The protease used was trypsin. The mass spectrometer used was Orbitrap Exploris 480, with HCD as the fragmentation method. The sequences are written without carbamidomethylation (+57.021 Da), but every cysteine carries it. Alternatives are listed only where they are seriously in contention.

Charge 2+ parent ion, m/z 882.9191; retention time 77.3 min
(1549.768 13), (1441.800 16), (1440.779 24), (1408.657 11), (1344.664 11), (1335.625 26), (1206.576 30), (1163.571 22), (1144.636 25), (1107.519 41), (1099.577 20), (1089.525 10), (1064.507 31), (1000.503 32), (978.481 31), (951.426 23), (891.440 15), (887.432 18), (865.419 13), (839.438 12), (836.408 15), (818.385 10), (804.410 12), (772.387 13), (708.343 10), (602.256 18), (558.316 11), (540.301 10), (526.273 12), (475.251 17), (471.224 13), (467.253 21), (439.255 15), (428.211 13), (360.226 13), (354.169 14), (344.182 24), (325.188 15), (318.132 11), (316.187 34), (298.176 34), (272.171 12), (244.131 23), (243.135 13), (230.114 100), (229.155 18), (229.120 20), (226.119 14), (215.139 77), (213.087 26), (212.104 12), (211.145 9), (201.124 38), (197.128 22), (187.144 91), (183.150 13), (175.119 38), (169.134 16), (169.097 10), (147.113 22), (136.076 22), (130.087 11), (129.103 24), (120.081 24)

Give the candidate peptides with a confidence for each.
#1 DLQNMVIDQGTM[+15.9949]LDR (99%)

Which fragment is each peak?
201.124 [a2+], 175.119 [y1+], 1064.507 [y9+], 951.426 [y8+], 1163.571 [y10+], 1099.577 [y10-CH4SO+], 229.120 [b2+], 887.432 [y8-CH4SO+], 602.256 [b5+], 836.408 [y7+], 471.224 [b4+], 1344.664 [y12-CH4SO+], 1408.657 [y12+], 818.385 [y7-H2O+], 708.343 [y6+]

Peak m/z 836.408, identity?
The signal at m/z 836.408 is annotated y7+: the last 7 residues (QGTMLDR), charge 1+.

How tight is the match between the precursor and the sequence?
Calculated m/z 882.9164 implies an error of +3.1 ppm.

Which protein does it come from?
t-SNARE affecting a late Golgi compartment protein 2 (tlg2, A0ABP0AYK0, Sporothrix eucalyptigena), residues 284 to 298 (other genes whose proteins hold it: 1).